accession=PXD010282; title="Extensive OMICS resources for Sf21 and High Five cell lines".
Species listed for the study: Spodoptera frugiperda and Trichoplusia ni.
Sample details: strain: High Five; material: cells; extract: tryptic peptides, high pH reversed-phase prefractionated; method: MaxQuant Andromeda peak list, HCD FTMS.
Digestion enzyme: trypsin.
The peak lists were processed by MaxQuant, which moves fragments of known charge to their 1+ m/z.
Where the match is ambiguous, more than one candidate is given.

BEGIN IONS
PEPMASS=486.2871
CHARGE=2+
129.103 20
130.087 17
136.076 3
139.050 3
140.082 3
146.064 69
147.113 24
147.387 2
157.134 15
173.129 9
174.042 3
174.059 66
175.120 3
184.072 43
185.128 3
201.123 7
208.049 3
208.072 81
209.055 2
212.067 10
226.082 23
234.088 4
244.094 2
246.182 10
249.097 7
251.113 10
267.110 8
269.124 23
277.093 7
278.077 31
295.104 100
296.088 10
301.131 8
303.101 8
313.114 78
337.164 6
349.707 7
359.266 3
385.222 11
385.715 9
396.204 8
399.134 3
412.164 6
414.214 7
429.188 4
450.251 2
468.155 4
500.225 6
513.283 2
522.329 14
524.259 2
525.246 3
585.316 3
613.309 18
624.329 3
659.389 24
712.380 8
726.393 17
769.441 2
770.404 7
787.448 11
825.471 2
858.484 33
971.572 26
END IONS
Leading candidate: LAQHYLVK (99%)
Mods: none
Chemical formula: C46H74N12O11
Theoretical neutral mass: 970.5600 Da
Mass error: -0.4 ppm
Matched intensity: 29%
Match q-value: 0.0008
Peptide ends: one end was not made by the enzyme
Residues whose order the peaks leave open: none
Peak identities: {"858.48": "y7", "971.57": "prec", "659.39": "y5", "147.11": "y1", "129.10": "y1-H2O", "613.31": "b5", "726.39": "b6", "130.09": "y1-NH3", "157.13": "a2", "522.33": "y4", "787.45": "y6", "246.18": "y2", "385.72": "y6-NH3++", "414.21": "int. HYL", "500.23": "int. AQHY", "337.16": "int. AQH", "429.19": "int. QHY", "136.08": "immonium Y", "185.13": "b2", "585.32": "a5", "359.27": "y3", "825.47": "b7", "513.28": "int. HYLV", "450.25": "b4"}